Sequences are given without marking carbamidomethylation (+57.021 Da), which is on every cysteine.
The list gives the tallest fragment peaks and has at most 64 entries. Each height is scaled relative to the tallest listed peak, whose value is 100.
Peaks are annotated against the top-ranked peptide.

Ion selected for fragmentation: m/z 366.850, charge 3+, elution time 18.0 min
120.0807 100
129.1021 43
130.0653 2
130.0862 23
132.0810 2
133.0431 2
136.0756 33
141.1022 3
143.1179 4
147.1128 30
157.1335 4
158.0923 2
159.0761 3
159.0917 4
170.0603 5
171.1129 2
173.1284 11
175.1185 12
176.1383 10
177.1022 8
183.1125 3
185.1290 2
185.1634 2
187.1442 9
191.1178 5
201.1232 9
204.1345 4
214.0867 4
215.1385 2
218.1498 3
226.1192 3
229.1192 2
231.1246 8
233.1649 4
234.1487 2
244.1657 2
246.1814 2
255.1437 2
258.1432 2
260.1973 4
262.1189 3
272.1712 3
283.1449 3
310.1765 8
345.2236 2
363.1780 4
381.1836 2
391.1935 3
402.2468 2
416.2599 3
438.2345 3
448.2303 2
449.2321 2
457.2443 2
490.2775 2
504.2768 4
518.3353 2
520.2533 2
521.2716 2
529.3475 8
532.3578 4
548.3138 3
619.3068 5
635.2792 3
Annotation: 120.0807 = Imm-F, 129.1021 = y1-18, 136.0756 = Imm-Y, 147.1128 = y1, 130.0862 = y1-17, 310.1765 = y2, 363.1780 = b3-18, 226.1192 = b2-18, 262.1189 = FN internal, 457.2443 = y3, 381.1836 = b3
Proposed sequence: DKHFNFYK - fairly confident
Mods: none
Explained intensity: 56%
Backbone bonds with an ion: 4 of 7
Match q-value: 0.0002
Protein match: Galectin (LGALS2, A0A8V0YUQ3)
Protein's organism: Gallus gallus

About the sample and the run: Sample species: Gallus gallus. Conditions of this sample: material: enrichment culture cell pellet from caecal digesta; treatment: 13C-labelled myo-inositol, 1 mM; dose: 1 mM; time: 8 hour incubation; medium: anaerobic minimal medium, 39 °C. The digesting enzyme was trypsin. Acquired on Q Exactive HF with HCD.